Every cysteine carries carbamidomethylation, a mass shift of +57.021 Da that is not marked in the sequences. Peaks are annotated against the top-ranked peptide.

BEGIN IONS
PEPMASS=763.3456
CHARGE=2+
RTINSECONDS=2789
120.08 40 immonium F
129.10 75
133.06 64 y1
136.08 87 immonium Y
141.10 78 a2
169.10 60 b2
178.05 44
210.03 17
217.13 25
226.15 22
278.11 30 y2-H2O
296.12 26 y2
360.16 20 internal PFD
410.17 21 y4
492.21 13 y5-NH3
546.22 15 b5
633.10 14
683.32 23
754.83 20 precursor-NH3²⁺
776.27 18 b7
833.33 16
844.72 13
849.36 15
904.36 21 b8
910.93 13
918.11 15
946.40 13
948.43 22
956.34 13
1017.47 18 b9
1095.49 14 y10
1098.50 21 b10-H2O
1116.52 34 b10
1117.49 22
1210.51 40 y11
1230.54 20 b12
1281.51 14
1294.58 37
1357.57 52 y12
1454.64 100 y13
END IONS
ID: APFDDDDKIVGGYN
Confidence: 0.99
Alternatives: none found
Mods: none
Monoisotopic mass: 1524.6733 Da
Precursor error: +2.2 ppm
Explained intensity: 66%
Organism: Homo sapiens
Neutral mass: 1524.677 Da
Order not shown by the fragments: none

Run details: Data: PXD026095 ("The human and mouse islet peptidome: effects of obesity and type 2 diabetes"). Species listed for the study: Homo sapiens and Mus musculus. Digestion protocol: none (no protease). Data acquired on Q Exactive.